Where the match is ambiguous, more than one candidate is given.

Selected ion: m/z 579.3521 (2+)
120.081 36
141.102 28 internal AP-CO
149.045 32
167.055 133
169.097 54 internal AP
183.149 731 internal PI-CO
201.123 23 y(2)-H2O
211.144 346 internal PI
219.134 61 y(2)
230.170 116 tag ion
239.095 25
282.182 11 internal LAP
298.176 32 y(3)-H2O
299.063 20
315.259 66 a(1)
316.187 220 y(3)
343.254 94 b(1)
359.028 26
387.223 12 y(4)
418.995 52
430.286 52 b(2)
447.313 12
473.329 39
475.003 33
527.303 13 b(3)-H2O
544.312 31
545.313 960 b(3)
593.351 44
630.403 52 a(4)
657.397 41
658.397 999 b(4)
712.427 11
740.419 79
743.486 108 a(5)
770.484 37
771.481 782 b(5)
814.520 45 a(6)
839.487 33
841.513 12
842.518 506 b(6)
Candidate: [TMT6plex]-LSDLLAPIS (secure)
Modified residues: a TMT 6/10/11-plex tag on the N-terminus
Calculated mass: 1156.6906 Da
Matched intensity: 88%
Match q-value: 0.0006
Protein's organism: Homo sapiens
Measured neutral mass: 1156.690 Da
Order not shown by the fragments: I8-S9

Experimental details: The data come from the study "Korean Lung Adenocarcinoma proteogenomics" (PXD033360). Sample: Homo sapiens. Sample conditions: material: lung tissue; clinical group: never-smoker lung adenocarcinoma without EGFR or ALK alteration; extract: tryptic peptides, high-pH reversed-phase fraction, global proteome; fraction: 10. The enzyme used for digestion was trypsin. The mass spectrometer used was Q Exactive, with HCD as the fragmentation method.